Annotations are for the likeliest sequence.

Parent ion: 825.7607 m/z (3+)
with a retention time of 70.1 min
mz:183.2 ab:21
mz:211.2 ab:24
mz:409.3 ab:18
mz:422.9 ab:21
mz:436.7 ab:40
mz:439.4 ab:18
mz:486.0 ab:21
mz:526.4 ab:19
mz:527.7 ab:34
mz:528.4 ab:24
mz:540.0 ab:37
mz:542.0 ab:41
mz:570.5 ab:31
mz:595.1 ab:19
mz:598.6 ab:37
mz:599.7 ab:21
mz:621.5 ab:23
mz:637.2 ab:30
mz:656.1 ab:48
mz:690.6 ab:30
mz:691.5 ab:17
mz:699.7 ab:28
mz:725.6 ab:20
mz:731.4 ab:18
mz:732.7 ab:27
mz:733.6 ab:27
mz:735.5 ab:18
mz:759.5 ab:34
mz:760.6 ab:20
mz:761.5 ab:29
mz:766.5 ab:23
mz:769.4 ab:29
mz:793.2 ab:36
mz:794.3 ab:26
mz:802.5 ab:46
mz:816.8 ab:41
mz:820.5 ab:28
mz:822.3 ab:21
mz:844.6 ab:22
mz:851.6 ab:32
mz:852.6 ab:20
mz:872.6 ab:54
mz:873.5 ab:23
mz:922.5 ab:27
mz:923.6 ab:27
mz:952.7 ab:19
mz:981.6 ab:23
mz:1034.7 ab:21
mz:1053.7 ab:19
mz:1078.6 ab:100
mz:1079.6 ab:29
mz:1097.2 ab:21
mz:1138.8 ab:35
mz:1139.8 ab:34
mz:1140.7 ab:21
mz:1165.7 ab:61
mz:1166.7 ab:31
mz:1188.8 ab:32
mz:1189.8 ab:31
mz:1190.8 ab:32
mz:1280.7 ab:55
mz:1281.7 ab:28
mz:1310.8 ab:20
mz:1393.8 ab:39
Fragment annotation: 409.3 y3 +FSR | 766.5 y6 +ELD | 981.6 y8 +SQ | 1078.6 y9 +P | 540.0 y9 2+ | 1165.7 y10 +S | 1280.7 y11 +D | 1393.8 y12 +L | 802.5 y14 2+ +PL | 731.4 y19 3+ | 769.4 y20 3+ +I | 621.5 b6 | 735.5 b7 +N | 872.6 b8 +H | 436.7 b8 2+ | 542.0 b10 2+ +PL | 598.6 b11 2+ +L | 1310.8 b12 +D | 656.1 b12 2+ | 699.7 b13 2+ +S | 528.4 b15 3+ +PS | 690.6 b13-H2O 2+ | 844.6 a8 | 873.5 b8 13C | 1079.6 y9 13C | 1166.7 y10 13C | 1281.7 y11 13C
Top candidate: LGISHINHPLLDSPSQELDFSR - firm
Share of listed intensity explained: 50% | Bonds covered: 13 of 21 | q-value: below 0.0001 | Order taken from the database: L1-G2, S4-I6, P9-L10, E17-D19, F20-R22

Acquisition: The sample under study is from Toxoplasma gondii. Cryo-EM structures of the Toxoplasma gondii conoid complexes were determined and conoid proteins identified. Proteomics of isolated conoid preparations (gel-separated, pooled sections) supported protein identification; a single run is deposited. Isolated conoid preparation run on 12% Bis-Tris SDS-PAGE, lanes cut into three sections and pooled, in-gel trypsin digestion; 2 h gradient on C18 CSH nanocolumn, Orbitrap Eclipse OT-IT-HCD. Proteins were cut into peptides with trypsin. Recorded on Orbitrap Eclipse. The fragment scans are low resolution (about ±0.5 m/z).